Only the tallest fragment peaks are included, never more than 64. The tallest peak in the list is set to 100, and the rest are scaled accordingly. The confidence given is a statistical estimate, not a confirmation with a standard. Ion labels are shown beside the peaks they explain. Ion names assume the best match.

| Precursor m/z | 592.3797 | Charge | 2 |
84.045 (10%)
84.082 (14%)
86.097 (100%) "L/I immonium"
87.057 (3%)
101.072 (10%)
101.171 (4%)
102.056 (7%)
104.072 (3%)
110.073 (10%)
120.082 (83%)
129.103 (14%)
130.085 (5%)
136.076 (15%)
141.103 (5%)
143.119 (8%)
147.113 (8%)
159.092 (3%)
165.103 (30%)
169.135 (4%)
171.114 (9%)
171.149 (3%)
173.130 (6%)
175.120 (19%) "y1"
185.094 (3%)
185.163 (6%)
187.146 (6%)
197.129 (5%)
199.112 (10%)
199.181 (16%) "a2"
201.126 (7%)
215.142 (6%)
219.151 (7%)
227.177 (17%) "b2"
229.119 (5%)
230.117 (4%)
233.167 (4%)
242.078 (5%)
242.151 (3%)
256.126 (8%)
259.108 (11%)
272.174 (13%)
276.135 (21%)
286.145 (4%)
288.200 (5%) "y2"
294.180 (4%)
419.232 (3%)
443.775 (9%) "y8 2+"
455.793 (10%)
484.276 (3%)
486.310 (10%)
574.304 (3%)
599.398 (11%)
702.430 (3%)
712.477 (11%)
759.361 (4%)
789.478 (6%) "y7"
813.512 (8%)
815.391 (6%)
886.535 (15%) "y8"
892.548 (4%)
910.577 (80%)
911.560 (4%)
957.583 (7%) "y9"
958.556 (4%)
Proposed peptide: LLAPSTSLLLR (99%)
Modifications: none
Theoretical neutral mass: 1182.7336 Da
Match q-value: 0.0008
Protein's organism: Homo sapiens
Measured neutral mass: 1182.745 Da

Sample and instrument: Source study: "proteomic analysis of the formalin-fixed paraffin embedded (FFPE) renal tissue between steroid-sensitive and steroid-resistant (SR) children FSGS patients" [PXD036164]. Sampled organism(s): Homo sapiens. Recorded for this sample: material: kidney biopsy, formalin-fixed paraffin-embedded; clinical group: focal segmental glomerulosclerosis (children). The enzyme used for digestion was trypsin. Data were collected with HCD fragmentation on Q Exactive HF.